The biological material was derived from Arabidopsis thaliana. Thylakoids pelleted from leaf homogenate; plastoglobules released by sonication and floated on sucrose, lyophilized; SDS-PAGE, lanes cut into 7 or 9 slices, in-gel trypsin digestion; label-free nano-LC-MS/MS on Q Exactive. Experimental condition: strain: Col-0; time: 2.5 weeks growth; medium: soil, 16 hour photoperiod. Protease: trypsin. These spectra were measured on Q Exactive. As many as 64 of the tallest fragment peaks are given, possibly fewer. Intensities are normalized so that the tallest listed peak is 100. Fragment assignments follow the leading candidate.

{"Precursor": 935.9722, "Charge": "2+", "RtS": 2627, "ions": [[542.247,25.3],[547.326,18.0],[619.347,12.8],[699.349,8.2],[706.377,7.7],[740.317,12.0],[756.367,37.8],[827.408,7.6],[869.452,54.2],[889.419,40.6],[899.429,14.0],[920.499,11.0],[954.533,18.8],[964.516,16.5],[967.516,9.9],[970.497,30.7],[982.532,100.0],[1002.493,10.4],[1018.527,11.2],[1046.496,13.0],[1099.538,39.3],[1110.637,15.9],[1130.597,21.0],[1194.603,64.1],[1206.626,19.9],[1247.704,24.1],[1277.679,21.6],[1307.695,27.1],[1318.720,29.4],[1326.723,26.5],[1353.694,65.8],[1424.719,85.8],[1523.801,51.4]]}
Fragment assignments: 889.42 = y8, 1002.49 = y9 +L, 619.35 = b5, 706.38 = b6 +S, 869.45 = b7 +Y, 982.53 = b8 +L, 1194.60 = b10 +PD, 1307.70 = b11 +L, 964.52 = b8-18, 954.53 = a8, 542.25 = internal-PDLTD
Proposed peptides:
1. KFETLSYLPDLTDSEL 0.90
Modified residues: none
Cleavages seen: 6 of 15
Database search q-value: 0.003
Observed mass: 1869.930 Da
Residues whose order the peaks leave open: K1-L5, P9-D10, T12-L16